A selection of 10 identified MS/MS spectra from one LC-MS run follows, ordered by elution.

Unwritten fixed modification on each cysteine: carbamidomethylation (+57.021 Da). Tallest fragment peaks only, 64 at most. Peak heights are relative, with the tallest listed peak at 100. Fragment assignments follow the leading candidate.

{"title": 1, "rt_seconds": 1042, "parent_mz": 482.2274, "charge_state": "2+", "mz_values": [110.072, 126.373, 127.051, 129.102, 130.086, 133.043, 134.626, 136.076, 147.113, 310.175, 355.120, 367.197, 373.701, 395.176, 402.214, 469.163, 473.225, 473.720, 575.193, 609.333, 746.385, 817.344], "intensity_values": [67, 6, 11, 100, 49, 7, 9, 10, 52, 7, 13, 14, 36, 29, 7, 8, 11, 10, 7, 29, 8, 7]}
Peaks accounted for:
147.113: y1
310.175: y2
367.197: y3
609.333: y5
746.385: y6
373.701: y6 2+
402.214: y7 2+
355.120: b3
469.163: b4
817.344: b7
129.102: y1-H2O
130.086: y1-NH3
133.043: a1
473.225: prec-H2O 2+
473.720: prec-NH3 2+
110.072: imm. H
136.076: imm. Y
Putative IDs:
  CGHNKGYK, probability 0.99
PTMs: only the fixed ones
Molecular formula: C40H62N14O12S
Precursor error: +1.0 ppm
Matched intensity: 88%
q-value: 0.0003
From protein: Pyroglutamyl-peptidase 1 (PGPEP1, Q9NXJ5)
Order not shown by the fragments: none

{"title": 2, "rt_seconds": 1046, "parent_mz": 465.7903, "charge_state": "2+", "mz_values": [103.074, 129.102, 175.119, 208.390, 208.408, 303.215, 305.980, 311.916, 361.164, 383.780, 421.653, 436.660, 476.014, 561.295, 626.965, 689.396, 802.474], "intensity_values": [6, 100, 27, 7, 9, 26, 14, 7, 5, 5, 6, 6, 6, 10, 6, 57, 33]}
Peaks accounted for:
175.119: y1
303.215: y2
689.396: y6
802.474: y7
Putative IDs:
  KLEAVSKR, probability 0.99
PTMs: none
Molecular formula: C40H75N13O12
Precursor error: +0.2 ppm
Matched intensity: 43%
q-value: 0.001
From protein: Matrilin-1 (MATN1, P21941)
Order not shown by the fragments: E3-S6

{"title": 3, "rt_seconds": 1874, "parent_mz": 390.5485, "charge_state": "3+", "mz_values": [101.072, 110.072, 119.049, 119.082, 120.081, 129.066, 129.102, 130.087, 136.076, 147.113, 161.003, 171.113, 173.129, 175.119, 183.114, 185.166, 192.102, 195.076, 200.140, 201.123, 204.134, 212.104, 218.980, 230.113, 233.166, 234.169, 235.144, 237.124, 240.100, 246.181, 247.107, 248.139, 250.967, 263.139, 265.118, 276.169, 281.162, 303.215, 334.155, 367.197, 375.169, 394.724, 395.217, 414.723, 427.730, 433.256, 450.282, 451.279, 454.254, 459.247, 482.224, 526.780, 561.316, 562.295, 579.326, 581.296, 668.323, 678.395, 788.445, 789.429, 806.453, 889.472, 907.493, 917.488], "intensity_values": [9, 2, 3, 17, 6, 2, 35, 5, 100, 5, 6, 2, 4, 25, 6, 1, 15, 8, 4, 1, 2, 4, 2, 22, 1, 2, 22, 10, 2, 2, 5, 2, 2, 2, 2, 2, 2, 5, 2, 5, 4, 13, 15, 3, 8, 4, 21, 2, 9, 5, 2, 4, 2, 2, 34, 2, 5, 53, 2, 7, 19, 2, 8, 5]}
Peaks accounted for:
175.119: y1
303.215: y2
450.282: y3
579.326: y4
678.395: y5
806.453: y6
907.493: y7
454.254: y7 2+
263.139: b2
433.256: y3-NH3
561.316: y4-H2O
562.295: y4-NH3
281.162: y4-H2O 2+
788.445: y6-H2O
789.429: y6-NH3
394.724: y6-H2O 2+
395.217: y6-NH3 2+
526.780: y8-H2O 2+
235.144: a2
212.104: internal TQ-H2O
230.113: internal TQ
237.124: internal YT-CO
247.107: internal YT-H2O
265.118: internal YT
276.169: internal FK
101.072: imm. Q
120.081: imm. F
136.076: imm. Y
Putative IDs:
  VYTQVEFKR, probability 0.99
PTMs: none
Molecular formula: C54H84N14O15
Precursor error: -0.3 ppm
Matched intensity: 70%
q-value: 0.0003
From protein: Large ribosomal subunit protein mL40 (MRPL40, Q9NQ50)
Order not shown by the fragments: V1-Y2

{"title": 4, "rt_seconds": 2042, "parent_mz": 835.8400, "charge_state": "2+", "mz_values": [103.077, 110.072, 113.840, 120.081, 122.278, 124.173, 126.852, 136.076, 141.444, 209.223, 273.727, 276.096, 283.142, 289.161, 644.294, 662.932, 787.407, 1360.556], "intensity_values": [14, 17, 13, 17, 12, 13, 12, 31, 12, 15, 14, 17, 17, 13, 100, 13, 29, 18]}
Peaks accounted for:
289.161: y2
644.294: y5
1360.556: y11
283.142: a2
110.072: imm. H
120.081: imm. F
136.076: imm. Y
Putative IDs:
  FYDADDYHPEENR, probability 0.90
PTMs: none
Molecular formula: C73H95N19O27
Precursor error: +0.6 ppm
Matched intensity: 56%
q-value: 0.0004
From protein: Probable gluconokinase (IDNK, Q5T6J7)
Order not shown by the fragments: F1-Y2, D3-H8, P9-E11, N12-R13

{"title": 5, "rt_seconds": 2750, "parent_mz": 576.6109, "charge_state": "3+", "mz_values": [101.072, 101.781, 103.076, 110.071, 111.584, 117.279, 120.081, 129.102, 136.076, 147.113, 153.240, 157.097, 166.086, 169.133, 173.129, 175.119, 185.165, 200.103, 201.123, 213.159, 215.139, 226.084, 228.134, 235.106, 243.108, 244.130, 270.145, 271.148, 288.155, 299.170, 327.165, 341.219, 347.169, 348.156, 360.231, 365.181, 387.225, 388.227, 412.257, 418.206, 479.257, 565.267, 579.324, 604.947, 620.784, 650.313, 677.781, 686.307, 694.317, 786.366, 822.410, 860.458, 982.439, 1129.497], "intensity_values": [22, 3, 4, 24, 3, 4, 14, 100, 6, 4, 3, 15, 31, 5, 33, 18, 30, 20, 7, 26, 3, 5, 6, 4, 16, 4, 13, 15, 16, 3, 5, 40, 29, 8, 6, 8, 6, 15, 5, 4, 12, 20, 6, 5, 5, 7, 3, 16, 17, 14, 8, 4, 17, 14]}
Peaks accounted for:
175.119: y1
418.206: y3
565.267: y4
694.317: y5
822.410: y6
982.439: y7
1129.497: y8
686.307: y10 2+
786.366: y12 2+
157.097: b2
244.130: b3
620.784: y9-NH3 2+
129.102: a2
101.072: imm. Q
120.081: imm. F
Putative IDs:
  GVSINQFCKEFNER, probability 0.99
PTMs: only the fixed ones
Molecular formula: C74H114N22O24S
Precursor error: +0.7 ppm
Matched intensity: 39%
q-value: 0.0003
From protein: Large ribosomal subunit protein uL11m (MRPL11, Q9Y3B7)
Order not shown by the fragments: G1-V2, N5-Q6, N12-E13

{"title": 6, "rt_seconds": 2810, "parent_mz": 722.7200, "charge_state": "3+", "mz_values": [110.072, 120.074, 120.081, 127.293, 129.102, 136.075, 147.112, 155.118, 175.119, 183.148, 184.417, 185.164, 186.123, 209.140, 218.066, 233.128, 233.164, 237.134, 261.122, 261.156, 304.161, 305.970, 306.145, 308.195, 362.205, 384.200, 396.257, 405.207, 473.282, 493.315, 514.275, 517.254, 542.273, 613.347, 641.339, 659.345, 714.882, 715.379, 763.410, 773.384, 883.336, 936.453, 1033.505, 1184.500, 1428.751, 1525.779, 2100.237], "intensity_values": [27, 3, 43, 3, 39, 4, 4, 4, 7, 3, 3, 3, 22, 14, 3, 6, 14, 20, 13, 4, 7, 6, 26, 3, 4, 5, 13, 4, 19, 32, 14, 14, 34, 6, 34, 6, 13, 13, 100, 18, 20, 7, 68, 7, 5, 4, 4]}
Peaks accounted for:
175.119: y1
473.282: y4
659.345: y6
773.384: y7
936.453: y8
1033.505: y9
517.254: y9 2+
1428.751: y13
714.882: y13 2+
763.410: y14 2+
306.145: b3
405.207: b4
542.273: b5
641.339: b6
514.275: a5
613.347: a6
186.123: internal GK
209.140: internal VH-CO
233.128: internal PY-CO
237.134: internal VH
261.122: internal PY
308.195: internal PPL
384.200: internal FVH
396.257: internal PLGK
493.315: internal PPLGK
110.072: imm. H
120.081: imm. F
136.075: imm. Y
715.379: y13 2+ iso1
Putative IDs:
  SAFVHVPPLGKPYNADQLGR, probability 0.99
PTMs: none
Molecular formula: C99H152N28O27
Precursor error: -0.0 ppm
Matched intensity: 81%
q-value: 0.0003
From protein: Pyroglutamyl-peptidase 1 (PGPEP1, Q9NXJ5)
Order not shown by the fragments: S1-F3, P8-K11, A15-D16, Q17-G19

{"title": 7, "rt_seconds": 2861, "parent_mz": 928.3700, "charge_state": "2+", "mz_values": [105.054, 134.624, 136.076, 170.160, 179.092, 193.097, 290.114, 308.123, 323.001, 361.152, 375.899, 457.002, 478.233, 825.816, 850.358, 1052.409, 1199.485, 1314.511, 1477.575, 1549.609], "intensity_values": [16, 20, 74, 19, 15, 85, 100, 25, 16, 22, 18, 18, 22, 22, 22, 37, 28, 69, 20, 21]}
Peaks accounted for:
478.233: y4
850.358: y7
1052.409: y9
1199.485: y10
1314.511: y11
1477.575: y12
308.123: b3
290.114: b3-H2O
361.152: b4-H2O
193.097: a2
136.076: imm. Y
Putative IDs:
  GYSAYDFSDQEDEMAK, probability 0.90
PTMs: none
Molecular formula: C79H110N18O32S
Precursor error: +0.0 ppm
Matched intensity: 75%
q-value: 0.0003
From protein: Cathepsin O (CTSO, P43234)
Order not shown by the fragments: G1-S3, S8-D9, Q10-D12, E13-K16

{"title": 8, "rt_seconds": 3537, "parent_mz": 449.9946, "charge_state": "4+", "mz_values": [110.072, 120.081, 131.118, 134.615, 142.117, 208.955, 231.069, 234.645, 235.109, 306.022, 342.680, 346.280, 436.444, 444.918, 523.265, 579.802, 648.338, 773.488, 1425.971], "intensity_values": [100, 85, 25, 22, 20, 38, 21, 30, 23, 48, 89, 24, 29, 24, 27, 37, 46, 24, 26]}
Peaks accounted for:
234.645: y3 2+
342.680: y5 2+
523.265: y8 2+
579.802: y9 2+
648.338: y10 2+
110.072: imm. H
120.081: imm. F
Putative IDs:
  LQLFHLFVDSEHRR, probability 0.90
PTMs: none
Molecular formula: C82H125N25O21
Precursor error: +0.6 ppm
Matched intensity: 56%
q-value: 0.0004
From protein: N-acetyltransferase 8 (NAT8, Q9UHE5)
Order not shown by the fragments: L1-F4, F7-D9, S10-E11, H12-R14

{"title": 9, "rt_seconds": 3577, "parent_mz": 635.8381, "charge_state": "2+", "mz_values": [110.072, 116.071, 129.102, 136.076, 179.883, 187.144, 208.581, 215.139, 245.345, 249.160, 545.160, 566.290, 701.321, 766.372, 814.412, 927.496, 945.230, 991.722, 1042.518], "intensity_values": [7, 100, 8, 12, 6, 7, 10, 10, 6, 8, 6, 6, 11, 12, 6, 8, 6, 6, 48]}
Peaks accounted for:
116.071: y1
701.321: b6
814.412: b7
927.496: b8
1042.518: b9
249.160: a2
110.072: imm. H
136.076: imm. Y
Putative IDs:
  LYAEHSLLDLP, probability 0.99
PTMs: none
Molecular formula: C59H91N13O18
Precursor error: +0.9 ppm
Matched intensity: 71%
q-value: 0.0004
From protein: Ceramide-1-phosphate transfer protein (CPTP, Q5TA50)
Order not shown by the fragments: L1-S6

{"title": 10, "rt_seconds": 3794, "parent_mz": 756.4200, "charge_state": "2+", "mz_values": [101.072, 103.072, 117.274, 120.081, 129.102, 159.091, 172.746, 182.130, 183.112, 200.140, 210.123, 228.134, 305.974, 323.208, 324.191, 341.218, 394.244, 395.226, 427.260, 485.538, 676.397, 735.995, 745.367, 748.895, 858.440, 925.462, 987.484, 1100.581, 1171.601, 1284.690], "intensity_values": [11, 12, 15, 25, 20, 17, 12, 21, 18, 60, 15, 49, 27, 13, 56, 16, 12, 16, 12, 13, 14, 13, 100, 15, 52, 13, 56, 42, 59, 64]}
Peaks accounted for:
745.367: y6
858.440: y7
987.484: y8
1100.581: y9
1171.601: y10
1284.690: y11
228.134: b2
341.218: b3
210.123: b2-H2O
323.208: b3-H2O
324.191: b3-NH3
394.244: b4-H2O
395.226: b4-NH3
101.072: a1
200.140: a2
Putative IDs:
  QVLALELPEALCR, probability 0.99
PTMs: only the fixed ones
Molecular formula: C66H114N18O20S
Precursor error: +5.1 ppm
Matched intensity: 72%
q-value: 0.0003
From protein: Peptide deformylase, mitochondrial (PDF, Q9HBH1)
Order not shown by the fragments: Q1-V2, P8-R13

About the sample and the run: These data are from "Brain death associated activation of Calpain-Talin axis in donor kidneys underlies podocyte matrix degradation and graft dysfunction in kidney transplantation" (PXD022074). The sample derives from Homo sapiens. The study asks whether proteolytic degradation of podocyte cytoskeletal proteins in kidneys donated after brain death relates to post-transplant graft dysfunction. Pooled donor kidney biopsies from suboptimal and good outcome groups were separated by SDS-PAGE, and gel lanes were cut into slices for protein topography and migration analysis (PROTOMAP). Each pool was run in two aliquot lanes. Sample conditions: run type: fraction series; material: kidney cortex biopsy, pooled; fraction: gel slice 20. The peptides come from proteins digested with trypsin. The instrument used was Q Exactive HF.